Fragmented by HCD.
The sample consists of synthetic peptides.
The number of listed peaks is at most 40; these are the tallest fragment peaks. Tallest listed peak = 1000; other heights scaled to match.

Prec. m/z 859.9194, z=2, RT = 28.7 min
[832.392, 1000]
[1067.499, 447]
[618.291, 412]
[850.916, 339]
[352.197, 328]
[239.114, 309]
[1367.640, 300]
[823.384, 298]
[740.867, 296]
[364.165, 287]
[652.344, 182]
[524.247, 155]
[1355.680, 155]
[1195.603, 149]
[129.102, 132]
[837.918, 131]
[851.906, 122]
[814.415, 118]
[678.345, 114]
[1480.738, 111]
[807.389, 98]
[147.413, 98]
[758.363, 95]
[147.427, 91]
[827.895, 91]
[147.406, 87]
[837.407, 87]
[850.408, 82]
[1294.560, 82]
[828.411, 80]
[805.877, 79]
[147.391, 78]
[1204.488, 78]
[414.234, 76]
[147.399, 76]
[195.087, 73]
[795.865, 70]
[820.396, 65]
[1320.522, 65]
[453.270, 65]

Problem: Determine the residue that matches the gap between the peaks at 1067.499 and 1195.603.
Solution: That is a gap of 128.104, so it matches lysine (K) (residue mass 128.095).

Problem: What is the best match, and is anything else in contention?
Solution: THLGDKPYGC[Carbamidomethyl]LLC[Carbamidomethyl]GK
Est. probability: 0.99

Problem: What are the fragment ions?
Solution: y1-H2O 129.102; b2 239.114; b3 352.197; y3 364.165; internal-LGDK 414.234; b5 524.247; b6 652.344; b12^2 678.345; y13^2 740.867; b13^2 758.363; y7 807.389; prec-H2O^2 850.916; y9 1067.499; y10 1195.603; b12 1355.680; y12 1367.640; y13 1480.738